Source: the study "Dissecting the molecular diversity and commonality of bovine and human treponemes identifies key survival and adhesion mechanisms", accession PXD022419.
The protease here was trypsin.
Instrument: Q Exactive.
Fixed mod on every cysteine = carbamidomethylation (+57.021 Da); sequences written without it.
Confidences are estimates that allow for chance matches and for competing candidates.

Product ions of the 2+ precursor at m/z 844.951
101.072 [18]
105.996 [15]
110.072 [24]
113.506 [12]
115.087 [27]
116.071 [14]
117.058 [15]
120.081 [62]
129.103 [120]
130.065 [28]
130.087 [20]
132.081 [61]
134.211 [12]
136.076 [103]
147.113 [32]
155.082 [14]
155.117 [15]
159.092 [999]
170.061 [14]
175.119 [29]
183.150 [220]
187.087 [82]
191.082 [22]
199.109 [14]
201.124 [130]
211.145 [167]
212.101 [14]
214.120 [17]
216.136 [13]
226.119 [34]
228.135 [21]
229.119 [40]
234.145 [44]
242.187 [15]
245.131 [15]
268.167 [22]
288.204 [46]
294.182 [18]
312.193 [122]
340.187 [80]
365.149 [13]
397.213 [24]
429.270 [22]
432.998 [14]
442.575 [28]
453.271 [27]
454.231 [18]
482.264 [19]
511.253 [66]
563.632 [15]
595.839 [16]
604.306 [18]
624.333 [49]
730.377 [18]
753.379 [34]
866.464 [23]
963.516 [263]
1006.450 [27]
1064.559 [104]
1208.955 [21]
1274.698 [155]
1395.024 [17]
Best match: DLWPLTPIELGGYSK (prob. 99%)
PTMs: none; Formula: C80H121N17O23; Monoisotopic mass: 1687.8821 Da; Intensity explained: 78%; Backbone bonds with an ion: 12 of 14; Neutral mass: 1687.887 Da; Residues the ladder does not order: D1-L2, P4-L5
Interpreted peaks:
m/z 159.092: imm(W)
m/z 963.516: y9
m/z 183.150: internal PL-CO
m/z 211.145: internal PL
m/z 1274.698: y12
m/z 201.124: a2
m/z 312.193: internal PLT
m/z 129.103: y1-H2O
m/z 1064.559: y10
m/z 136.076: imm(Y)
m/z 340.187: internal PIE
m/z 511.253: y5
m/z 624.333: y6
m/z 234.145: y2
m/z 229.119: b2
m/z 753.379: y7
m/z 147.113: y1
m/z 453.271: internal PIEL
m/z 397.213: y3
m/z 866.464: y8
m/z 228.135: internal LGG
m/z 130.087: y1-NH3
m/z 482.264: y9++
m/z 454.231: y4
m/z 294.182: internal PLT-H2O
m/z 199.109: internal TP
m/z 216.136: y2-H2O
m/z 365.149: internal GGYS